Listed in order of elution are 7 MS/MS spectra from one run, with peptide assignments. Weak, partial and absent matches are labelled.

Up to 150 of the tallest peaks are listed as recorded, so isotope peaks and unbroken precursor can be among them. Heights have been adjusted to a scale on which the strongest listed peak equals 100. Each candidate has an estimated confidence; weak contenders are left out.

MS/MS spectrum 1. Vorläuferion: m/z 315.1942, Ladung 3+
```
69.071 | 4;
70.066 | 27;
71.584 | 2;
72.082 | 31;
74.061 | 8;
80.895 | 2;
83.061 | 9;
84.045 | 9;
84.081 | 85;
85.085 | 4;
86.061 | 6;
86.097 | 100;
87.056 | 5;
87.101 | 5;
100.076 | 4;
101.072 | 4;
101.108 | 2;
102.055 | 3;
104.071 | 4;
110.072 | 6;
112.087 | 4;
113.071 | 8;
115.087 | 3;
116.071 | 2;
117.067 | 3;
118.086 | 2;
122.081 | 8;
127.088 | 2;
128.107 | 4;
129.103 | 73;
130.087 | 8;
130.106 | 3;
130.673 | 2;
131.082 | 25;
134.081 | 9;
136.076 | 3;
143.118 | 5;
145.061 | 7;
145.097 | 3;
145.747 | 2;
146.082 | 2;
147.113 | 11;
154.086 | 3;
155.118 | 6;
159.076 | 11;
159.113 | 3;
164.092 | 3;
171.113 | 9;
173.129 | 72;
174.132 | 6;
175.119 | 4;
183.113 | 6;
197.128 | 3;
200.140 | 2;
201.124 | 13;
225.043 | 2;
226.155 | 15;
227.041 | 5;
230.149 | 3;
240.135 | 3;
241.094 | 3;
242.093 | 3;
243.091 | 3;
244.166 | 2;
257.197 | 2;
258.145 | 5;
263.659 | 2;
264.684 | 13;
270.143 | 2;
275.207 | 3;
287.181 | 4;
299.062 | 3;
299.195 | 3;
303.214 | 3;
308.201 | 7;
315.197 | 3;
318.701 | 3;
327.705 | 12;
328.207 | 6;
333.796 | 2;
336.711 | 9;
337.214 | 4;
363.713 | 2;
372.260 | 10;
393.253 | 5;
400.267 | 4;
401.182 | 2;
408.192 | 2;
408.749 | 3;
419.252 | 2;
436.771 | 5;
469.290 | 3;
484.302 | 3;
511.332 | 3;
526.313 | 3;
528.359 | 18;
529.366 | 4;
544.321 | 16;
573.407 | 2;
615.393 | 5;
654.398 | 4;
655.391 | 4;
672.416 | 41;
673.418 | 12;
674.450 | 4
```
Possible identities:
1) ASIGSPKRK [99%]
Share of listed intensity explained: 58%
Measured neutral mass: 942.561 Da
Assignments: 147.113 y1; 74.061 y1 2+; 303.214 y2; 528.359 y4; 264.684 y4 2+; 615.393 y5; 308.201 y5 2+; 672.416 y6; 336.711 y6 2+; 393.253 y7 2+; 436.771 y8 2+; 159.076 b2; 129.103 y1-H2O; 130.087 y1-NH3; 511.332 y4-NH3; 299.195 y5-H2O 2+; 654.398 y6-H2O; 655.391 y6-NH3; 327.705 y6-H2O 2+; 131.082 a2; 244.166 a3; 240.135 int. SIG-H2O; 258.145 int. SIG; 469.290 int. SPKR; 70.066 Imm-P; 84.081 Imm-K-NH3; 86.097 Imm-L/I; 101.108 Imm-K; 112.087 Imm-R-NH3; 85.085 Imm-K-NH3 M+1; 87.101 Imm-L/I M+1; 130.106 y1-H2O M+1; 328.207 y6-H2O 2+ M+1; 337.214 y6 2+ M+1; 529.366 y4 M+1; 673.418 y6 M+1

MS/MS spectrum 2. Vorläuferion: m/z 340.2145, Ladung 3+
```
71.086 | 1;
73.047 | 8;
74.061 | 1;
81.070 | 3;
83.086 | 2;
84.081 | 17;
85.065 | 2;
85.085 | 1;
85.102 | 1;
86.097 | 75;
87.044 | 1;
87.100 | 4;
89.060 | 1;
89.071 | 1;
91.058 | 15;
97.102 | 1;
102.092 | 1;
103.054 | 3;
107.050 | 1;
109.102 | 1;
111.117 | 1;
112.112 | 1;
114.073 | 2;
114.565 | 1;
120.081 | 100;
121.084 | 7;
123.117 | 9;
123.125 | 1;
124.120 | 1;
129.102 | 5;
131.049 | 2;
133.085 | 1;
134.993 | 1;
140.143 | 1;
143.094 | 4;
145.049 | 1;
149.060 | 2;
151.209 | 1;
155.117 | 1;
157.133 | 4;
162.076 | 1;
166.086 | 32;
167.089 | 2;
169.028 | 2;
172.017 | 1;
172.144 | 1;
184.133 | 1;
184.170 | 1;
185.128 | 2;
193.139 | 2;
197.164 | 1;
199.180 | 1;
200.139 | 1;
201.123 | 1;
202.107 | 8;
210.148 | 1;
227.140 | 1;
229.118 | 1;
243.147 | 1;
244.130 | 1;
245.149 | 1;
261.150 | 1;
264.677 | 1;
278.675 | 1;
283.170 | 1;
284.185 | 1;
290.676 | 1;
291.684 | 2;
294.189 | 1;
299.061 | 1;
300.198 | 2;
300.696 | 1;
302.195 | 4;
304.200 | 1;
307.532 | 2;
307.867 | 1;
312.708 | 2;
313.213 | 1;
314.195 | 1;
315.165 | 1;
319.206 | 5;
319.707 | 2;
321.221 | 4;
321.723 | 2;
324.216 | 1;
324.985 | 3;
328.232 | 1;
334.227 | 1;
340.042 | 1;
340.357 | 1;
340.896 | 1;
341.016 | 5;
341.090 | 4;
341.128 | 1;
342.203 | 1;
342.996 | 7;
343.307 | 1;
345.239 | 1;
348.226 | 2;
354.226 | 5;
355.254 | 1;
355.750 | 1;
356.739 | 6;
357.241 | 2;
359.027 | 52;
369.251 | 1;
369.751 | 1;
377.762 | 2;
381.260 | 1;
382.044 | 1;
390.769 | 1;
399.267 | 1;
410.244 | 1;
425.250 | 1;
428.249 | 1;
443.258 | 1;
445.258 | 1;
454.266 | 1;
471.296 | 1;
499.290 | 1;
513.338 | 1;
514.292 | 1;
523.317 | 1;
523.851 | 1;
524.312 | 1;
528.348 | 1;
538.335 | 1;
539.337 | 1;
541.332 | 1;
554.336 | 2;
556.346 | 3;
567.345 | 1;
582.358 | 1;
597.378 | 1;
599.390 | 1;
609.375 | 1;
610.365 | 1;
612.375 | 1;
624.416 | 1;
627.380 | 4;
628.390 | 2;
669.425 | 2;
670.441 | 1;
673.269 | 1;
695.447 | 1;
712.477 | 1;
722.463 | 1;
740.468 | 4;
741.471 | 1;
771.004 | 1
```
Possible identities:
1) KAKDLLALF [99%]
Share of listed intensity explained: 51%
Measured neutral mass: 1017.622 Da
Assignments: 166.086 y1; 410.244 y7 2+; 200.139 b2; 328.232 b3; 443.258 b4; 556.346 b5; 278.675 b5 2+; 669.425 b6; 740.468 b7; 425.250 b4-H2O; 538.335 b5-H2O; 722.463 b7-H2O; 172.144 a2; 528.348 a5; 157.133 int. LA-CO; 185.128 int. LA; 201.123 int. DL-CO; 229.118 int. DL; 244.130 int. KD; 315.165 int. AKD; 342.203 int. DLL; 428.249 int. AKDL; 84.081 Imm-K-NH3; 86.097 Imm-L/I; 120.081 Imm-F; 85.085 Imm-K-NH3 M+1; 87.100 Imm-L/I M+1; 121.084 Imm-F M+1; 167.089 y1 M+1; 741.471 b7 M+1

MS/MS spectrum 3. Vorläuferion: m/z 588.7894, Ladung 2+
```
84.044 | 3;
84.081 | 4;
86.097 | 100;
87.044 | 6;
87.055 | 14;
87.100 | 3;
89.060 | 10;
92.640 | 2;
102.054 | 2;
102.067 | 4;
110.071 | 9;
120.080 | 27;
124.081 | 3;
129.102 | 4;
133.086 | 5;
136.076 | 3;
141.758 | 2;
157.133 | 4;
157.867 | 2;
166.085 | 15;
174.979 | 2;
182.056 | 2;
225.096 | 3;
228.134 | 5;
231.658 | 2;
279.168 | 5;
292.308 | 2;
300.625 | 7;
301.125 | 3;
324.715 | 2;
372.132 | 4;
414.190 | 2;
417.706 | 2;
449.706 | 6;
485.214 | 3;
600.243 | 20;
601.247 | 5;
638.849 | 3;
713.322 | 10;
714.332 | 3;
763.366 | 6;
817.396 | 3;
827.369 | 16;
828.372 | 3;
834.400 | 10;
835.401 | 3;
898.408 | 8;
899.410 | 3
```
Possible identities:
1) HSM[Oxidation]LDINALF [99%]
Share of listed intensity explained: 76%
Measured neutral mass: 1175.564 Da
Assignments: 166.085 y1; 279.168 y2; 225.096 b2; 372.132 b3; 485.214 b4; 600.243 b5; 300.625 b5 2+; 713.322 b6; 827.369 b7; 414.190 b7 2+; 898.408 b8; 449.706 b8 2+; 763.366 b7-CH4SO; 228.134 int. IN; 86.097 Imm-L/I; 87.055 Imm-N; 110.071 Imm-H; 120.080 Imm-F; 87.100 Imm-L/I M+1; 301.125 b5 2+ M+1; 601.247 b5 M+1; 828.372 b7 M+1; 899.410 b8 M+1

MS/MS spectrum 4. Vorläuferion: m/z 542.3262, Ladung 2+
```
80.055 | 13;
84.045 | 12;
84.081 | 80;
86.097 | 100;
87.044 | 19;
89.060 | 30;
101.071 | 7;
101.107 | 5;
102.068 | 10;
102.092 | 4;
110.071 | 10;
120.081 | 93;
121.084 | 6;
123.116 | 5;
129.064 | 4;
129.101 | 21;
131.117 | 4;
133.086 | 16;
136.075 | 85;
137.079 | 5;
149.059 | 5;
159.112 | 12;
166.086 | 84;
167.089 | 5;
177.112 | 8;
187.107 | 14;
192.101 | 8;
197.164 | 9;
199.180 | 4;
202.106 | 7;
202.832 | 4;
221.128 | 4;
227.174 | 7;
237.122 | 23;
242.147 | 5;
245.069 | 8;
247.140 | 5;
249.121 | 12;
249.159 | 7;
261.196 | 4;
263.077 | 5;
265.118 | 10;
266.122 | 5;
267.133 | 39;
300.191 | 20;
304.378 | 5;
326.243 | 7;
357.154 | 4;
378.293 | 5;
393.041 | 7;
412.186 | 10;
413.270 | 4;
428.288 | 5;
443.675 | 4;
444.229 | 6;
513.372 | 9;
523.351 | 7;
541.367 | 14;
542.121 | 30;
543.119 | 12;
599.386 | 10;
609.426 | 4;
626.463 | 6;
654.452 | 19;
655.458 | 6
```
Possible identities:
1) KSVLLIYTF [98%]
Share of listed intensity explained: 65%
Measured neutral mass: 1082.638 Da
Assignments: 166.086 y1; 267.133 y2; 428.288 b4; 654.452 b6; 249.121 y2-H2O; 412.186 y3-H2O; 523.351 b5-H2O; 101.107 a1; 626.463 a6; 159.112 int. SV-CO; 187.107 int. SV; 199.180 int. LL-CO; 227.174 int. LL; 237.122 int. YT-CO; 265.118 int. YT; 300.191 int. SVL; 326.243 int. VLL; 84.081 Imm-K-NH3; 86.097 Imm-L/I; 120.081 Imm-F; 136.075 Imm-Y; 121.084 Imm-F M+1; 137.079 Imm-Y M+1; 167.089 y1 M+1; 655.458 b6 M+1

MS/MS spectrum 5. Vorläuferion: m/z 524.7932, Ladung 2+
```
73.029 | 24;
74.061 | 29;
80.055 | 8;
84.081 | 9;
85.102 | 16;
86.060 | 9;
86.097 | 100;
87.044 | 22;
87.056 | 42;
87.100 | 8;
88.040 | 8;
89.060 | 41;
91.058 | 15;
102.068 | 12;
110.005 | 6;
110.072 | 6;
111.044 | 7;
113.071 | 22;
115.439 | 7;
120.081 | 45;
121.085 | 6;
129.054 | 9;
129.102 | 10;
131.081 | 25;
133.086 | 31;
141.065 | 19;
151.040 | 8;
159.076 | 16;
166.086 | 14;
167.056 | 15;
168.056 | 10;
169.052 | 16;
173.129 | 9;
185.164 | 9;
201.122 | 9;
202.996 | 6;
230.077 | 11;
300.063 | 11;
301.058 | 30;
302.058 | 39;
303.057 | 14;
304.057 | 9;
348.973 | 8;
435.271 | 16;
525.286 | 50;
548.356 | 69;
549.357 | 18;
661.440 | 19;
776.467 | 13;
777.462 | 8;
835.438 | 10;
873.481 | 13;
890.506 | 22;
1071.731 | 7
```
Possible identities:
1) GTNDILRLF [99%]
Share of listed intensity explained: 49%
Measured neutral mass: 1047.572 Da
Assignments: 166.086 y1; 435.271 y3; 548.356 y4; 661.440 y5; 776.467 y6; 890.506 y7; 159.076 b2; 873.481 y7-NH3; 141.065 b2-H2O; 131.081 a2; 230.077 int. ND; 74.061 Imm-T; 86.097 Imm-L/I; 87.056 Imm-N; 88.040 Imm-D; 120.081 Imm-F; 87.100 Imm-L/I M+1; 121.085 Imm-F M+1; 549.357 y4 M+1

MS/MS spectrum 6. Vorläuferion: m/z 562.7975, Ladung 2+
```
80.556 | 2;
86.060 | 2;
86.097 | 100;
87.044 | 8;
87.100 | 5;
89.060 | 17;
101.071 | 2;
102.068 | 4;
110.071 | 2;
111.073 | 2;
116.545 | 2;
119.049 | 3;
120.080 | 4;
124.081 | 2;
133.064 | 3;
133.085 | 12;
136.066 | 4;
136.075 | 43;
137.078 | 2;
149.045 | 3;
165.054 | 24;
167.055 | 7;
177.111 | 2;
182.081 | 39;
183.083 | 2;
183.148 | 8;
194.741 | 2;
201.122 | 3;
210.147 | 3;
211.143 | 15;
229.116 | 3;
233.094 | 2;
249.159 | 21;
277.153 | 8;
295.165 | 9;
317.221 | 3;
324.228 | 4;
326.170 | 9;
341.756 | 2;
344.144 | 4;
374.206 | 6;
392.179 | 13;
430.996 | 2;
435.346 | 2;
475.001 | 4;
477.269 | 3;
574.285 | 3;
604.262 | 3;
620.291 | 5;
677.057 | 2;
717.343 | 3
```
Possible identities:
1) YIDIDPLLY [99%]
Share of listed intensity explained: 67%
Measured neutral mass: 1123.580 Da
Assignments: 182.081 y1; 295.165 y2; 277.153 b2; 392.179 b3; 620.291 b5; 717.343 b6; 249.159 a2; 183.148 int. PL-CO; 201.122 int. ID-CO; 211.143 int. PL; 229.116 int. ID; 324.228 int. PLL; 326.170 int. IDP; 344.144 int. DID; 86.097 Imm-L/I; 136.075 Imm-Y; 87.100 Imm-L/I M+1; 137.078 Imm-Y M+1; 183.083 y1 M+1

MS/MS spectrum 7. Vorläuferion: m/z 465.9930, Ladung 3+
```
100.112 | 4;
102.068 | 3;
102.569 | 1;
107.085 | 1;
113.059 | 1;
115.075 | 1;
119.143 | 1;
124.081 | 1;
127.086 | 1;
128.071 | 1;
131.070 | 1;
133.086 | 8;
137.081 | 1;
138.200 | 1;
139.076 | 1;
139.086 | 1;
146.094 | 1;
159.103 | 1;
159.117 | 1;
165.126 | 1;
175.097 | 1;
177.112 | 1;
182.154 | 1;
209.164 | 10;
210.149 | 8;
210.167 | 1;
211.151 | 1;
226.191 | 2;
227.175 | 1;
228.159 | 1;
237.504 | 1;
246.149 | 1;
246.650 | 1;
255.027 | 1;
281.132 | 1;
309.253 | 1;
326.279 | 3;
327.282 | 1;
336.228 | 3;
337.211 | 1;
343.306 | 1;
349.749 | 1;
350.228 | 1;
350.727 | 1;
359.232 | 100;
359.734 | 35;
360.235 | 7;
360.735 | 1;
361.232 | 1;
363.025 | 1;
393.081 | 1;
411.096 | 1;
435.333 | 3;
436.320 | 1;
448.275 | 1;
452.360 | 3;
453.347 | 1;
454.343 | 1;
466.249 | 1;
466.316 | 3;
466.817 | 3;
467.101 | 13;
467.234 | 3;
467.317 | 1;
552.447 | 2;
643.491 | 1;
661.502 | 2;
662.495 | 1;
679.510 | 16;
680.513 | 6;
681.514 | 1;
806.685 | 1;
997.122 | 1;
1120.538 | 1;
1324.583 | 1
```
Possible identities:
1) KRKKKRLVINL [35%]
Measured neutral mass: 1394.957 Da
Assignments: 246.149 y2; 359.232 y3; 360.235 y3 M+1

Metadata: Source species: Homo sapiens. Sample details: material: kidney tumour tissue; clinical group: renal cell carcinoma; extract: HLA class I immunopeptides (W6/32 immunoprecipitation); fraction: 9. Data were acquired on peptides that had not been treated with a protease. Data acquired on Q Exactive HF.